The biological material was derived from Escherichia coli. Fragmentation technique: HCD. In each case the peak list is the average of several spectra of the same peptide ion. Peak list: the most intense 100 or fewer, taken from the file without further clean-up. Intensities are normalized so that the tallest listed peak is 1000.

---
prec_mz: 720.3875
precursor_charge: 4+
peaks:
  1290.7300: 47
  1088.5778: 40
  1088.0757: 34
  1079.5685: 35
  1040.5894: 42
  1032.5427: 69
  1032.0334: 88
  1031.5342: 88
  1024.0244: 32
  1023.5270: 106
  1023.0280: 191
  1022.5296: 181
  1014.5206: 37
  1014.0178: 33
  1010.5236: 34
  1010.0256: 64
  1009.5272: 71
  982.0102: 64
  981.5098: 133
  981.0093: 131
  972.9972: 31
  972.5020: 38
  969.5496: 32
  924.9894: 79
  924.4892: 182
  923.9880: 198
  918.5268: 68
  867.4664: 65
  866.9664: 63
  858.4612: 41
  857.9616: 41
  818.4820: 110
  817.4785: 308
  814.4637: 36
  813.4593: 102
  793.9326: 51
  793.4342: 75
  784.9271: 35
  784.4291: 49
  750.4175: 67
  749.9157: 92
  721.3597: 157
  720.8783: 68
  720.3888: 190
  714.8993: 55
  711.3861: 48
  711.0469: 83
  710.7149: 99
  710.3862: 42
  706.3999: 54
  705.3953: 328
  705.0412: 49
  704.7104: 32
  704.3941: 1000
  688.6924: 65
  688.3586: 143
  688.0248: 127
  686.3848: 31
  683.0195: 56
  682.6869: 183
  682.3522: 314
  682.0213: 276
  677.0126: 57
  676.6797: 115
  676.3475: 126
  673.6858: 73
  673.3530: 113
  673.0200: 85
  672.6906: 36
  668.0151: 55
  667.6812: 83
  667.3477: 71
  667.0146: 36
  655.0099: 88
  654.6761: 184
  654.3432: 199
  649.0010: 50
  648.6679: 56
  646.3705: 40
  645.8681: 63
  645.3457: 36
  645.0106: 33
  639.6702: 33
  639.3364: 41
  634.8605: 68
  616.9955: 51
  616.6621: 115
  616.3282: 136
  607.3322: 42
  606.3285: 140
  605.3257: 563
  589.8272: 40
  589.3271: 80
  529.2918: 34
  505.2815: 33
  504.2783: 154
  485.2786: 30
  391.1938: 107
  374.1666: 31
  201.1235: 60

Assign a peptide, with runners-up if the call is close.
VRKQVSDGVAHIHASFNNTIVTITDR (99%)

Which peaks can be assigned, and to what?
VT internal: 201.1235
y_3-17: 374.1666
y_3: 391.1938
b_9^2+: 485.2786
y_4: 504.2783
y_4 isotope: 505.2815
b_15^3+: 529.2918
b_11^2+: 589.3271
b_11^2+ isotope: 589.8272
y_5: 605.3257
y_5 isotope: 606.3285
y_5 2nd isotope: 607.3322
b_17^3+: 616.3282
b_17^3+ isotope: 616.6621
b_17^3+ 2nd isotope: 616.9955
b_12^2+: 645.8681
b_12^2+ isotope: 646.3705
b_18^3+: 654.3432
b_18^3+ isotope: 654.6761
b_18^3+ 2nd isotope: 655.0099
y_6-18: 686.3848
b_19^3+: 688.0248
b_19^3+ isotope: 688.3586
b_19^3+ 2nd isotope: 688.6924
y_6: 704.3941
y_6 isotope: 705.3953
y_6 2nd isotope: 706.3999
precursor^4+: 720.3888
b_14^2+: 749.9157
b_14^2+ isotope: 750.4175
b_15-18^2+: 784.4291
b_15-18^2+ isotope: 784.9271
b_15^2+: 793.4342
b_15^2+ isotope: 793.9326
b_7: 813.4593
b_7 isotope: 814.4637
y_7: 817.4785
y_7 isotope: 818.4820
b_16-18^2+: 857.9616
b_16-18^2+ isotope: 858.4612
b_16^2+: 866.9664
b_16^2+ isotope: 867.4664
y_8: 918.5268
b_17^2+: 923.9880
b_17^2+ isotope: 924.4892
b_17^2+ 2nd isotope: 924.9894
b_9: 969.5496
b_18-17^2+: 972.5020
b_18-17^2+ isotope: 972.9972
b_18^2+: 981.0093
b_18^2+ isotope: 981.5098
b_18^2+ 2nd isotope: 982.0102
b_19-18^2+: 1022.5296
b_19-18^2+ isotope: 1023.0280
b_19-18^2+ 2nd isotope: 1023.5270
b_19-18^2+ 3rd isotope: 1024.0244
b_19^2+: 1031.5342
b_19^2+ isotope: 1032.0334
b_19^2+ 2nd isotope: 1032.5427
b_10: 1040.5894
b_20-17^2+: 1079.5685
b_20^2+: 1088.0757
b_20^2+ isotope: 1088.5778
b_12: 1290.7300